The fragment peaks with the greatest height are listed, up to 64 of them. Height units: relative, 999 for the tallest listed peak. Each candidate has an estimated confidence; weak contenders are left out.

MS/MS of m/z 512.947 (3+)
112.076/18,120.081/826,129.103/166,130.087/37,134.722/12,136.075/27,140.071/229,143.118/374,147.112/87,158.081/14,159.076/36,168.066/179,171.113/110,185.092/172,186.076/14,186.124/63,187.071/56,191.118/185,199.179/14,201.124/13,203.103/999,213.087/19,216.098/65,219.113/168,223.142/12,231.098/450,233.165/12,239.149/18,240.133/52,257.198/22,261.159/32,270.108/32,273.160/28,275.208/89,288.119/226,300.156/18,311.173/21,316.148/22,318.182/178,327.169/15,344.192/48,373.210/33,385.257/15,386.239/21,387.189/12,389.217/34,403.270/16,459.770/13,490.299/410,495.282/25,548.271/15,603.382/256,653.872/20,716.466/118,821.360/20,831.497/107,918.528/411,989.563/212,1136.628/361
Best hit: TEGIFASDLISQKK (secure)
Modifications: none
Cleavages seen: 12 of 13
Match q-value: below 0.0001
Species: Nitrososphaera viennensis
Neutral mass: 1535.819 Da
Residues the ladder does not order: T1-E2
Explained peaks:
203.103: a2
120.081: immonium F
231.098: b2
918.528: y8
490.299: y4
143.118: internal-GI-CO
1136.628: y10
603.382: y5
288.119: b3
989.563: y9
191.118: internal-FA-CO
318.182: internal-GIF
219.113: internal-FA
129.103: y1-H2O
716.466: y6
171.113: internal-GI
831.497: y7
275.208: y2
147.112: y1
216.098: internal-SQ
187.071: internal-EG
344.192: internal-SQK
130.087: y1-NH3
159.076: internal-AS
389.217: internal-GIFA
261.159: internal-IF
270.108: b3-H2O
495.282: y9++
316.148: internal-SDL
257.198: y2-H2O
386.239: y3-NH3
821.360: b8
653.872: y12++
213.087: b2-H2O
300.156: internal-EGI
403.270: y3
548.271: b5
385.257: y3-H2O
459.770: y8++
201.124: internal-IS
387.189: internal-ASDL
233.165: internal-IF-CO

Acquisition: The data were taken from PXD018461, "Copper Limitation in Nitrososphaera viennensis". The sample under study is from Nitrososphaera viennensis EN76. Experimental condition: strain: EN76; material: cells; treatment: copper limitation (TETA chelator); time: 13 days; extract: TRIzol protein extract. For digestion, trypsin was used. The measurements were made on Q Exactive Plus. Fragment m/z values are singly charged equivalents where a charge could be assigned, and as recorded otherwise.